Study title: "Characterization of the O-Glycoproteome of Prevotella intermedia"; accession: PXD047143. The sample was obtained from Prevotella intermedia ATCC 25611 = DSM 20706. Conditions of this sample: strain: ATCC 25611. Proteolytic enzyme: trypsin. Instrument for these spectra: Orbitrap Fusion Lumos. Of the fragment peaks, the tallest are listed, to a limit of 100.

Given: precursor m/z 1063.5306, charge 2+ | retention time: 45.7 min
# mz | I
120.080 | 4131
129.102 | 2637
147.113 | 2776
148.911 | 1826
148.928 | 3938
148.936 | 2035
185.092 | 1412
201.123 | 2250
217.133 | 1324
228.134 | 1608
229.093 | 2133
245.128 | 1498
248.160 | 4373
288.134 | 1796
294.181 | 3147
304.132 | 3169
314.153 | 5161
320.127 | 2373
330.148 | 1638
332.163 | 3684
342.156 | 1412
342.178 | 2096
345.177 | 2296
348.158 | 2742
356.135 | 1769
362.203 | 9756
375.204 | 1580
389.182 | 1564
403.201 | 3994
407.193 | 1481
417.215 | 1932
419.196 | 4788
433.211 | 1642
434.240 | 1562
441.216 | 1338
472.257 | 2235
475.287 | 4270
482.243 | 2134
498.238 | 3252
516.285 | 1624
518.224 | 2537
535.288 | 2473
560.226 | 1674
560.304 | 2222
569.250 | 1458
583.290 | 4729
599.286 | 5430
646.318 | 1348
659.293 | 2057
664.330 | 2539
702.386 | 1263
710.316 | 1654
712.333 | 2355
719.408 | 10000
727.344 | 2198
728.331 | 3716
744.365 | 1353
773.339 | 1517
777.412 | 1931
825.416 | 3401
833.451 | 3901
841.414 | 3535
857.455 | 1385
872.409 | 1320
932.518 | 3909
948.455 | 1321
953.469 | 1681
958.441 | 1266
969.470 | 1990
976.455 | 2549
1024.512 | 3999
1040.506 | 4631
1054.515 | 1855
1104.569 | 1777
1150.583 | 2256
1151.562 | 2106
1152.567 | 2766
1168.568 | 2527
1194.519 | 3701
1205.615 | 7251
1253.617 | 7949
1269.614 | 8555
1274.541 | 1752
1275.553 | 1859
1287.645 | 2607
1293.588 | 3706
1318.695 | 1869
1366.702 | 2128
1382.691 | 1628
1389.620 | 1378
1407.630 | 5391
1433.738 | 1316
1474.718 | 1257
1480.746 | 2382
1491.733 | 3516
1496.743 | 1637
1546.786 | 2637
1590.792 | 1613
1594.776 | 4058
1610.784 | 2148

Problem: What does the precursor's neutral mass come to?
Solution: Multiplying (m/z − 1.00728) by 2 gives a neutral mass of 2125.047 Da.

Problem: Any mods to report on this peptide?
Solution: Yes. Modification list: oxidation on M17.

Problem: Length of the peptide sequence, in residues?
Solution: It has 19 residues.

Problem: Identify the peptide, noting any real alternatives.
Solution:
* VTMALNNITQAQLETGM(ox)FK (0.99)

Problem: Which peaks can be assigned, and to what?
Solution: 120.080 is imm. F, 129.102 is y1-H2O, 147.113 is y1, 201.123 is b2, 294.181 is y2, 304.132 is int. TMA, 314.153 is b3-H2O, 332.163 is b3, 342.178 is int. LNN, 375.204 is a4, 403.201 is b4, 417.215 is int. TMAL, 434.240 is y4-CH4SO, 441.216 is y3, 498.238 is y4, 516.285 is b5, 535.288 is y5-CH4SO, 599.286 is y5, 664.330 is y6-CH4SO, 710.316 is y6-H2O, 727.344 is b7-NH3, 728.331 is y6, 744.365 is b7, 777.412 is y7-CH4SO, 841.414 is y7, 857.455 is b8, 969.470 is y8, 1040.506 is y9, 1104.569 is y10-CH4SO, 1168.568 is y10, 1205.615 is y11-CH4SO, 1269.614 is y11, 1318.695 is y12-CH4SO, 1382.691 is y12, 1496.743 is y13, 1546.786 is y14-CH4SO, 1610.784 is y14

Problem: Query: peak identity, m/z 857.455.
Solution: m/z 857.455 is assigned as b8, that is, the first 8 residues (VTMALNNI), charge 1+.

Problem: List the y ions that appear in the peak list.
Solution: y1, y2, y3, y4, y5, y6, y7, y8, y9, y10, y11, y12, y13 and y14.

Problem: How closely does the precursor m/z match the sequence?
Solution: Taking 1063.5347 as the calculated m/z, the error equals -3.8 ppm.